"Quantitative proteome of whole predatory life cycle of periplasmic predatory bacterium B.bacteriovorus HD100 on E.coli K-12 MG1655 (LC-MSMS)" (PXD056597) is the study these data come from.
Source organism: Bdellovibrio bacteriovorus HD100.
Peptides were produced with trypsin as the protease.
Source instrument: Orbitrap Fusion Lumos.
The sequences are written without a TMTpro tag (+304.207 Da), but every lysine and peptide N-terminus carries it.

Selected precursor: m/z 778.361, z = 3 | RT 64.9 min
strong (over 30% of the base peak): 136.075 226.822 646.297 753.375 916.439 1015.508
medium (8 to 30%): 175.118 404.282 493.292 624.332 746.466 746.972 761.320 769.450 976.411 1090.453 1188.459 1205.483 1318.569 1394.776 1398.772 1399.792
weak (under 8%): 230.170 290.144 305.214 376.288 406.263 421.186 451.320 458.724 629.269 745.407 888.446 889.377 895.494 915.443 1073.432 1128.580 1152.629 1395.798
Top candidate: TSMEYVLDNSQDPQMDR
Confidence: 0.99
Mods: only the fixed ones; Theoretical neutral mass: 2332.0636 Da; Intensity explained: 71%; Cleavages seen: 15 of 16; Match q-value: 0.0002; Source protein: Putative serine/threonine protein phosphatase (Bd2641, Q6MJX5); Order not fixed by the main ion series: P13-Q14
Fragment matches: 646.30 y5 | 753.38 b4 | 916.44 b5 | 136.08 imm. Y | 1015.51 b6 | 1205.48 y10 | 624.33 b3 | 1318.57 y11 | 175.12 y1 | 761.32 y6 | 493.29 b2 | 1090.45 y9 | 976.41 y8 | 1188.46 y10-NH3 | 889.38 y7 | 888.45 a5 | 406.26 b1 | 305.21 tag ion | 290.14 y2 | 629.27 y5-NH3 | 421.19 y3 | 1128.58 b7 | 1073.43 y9-NH3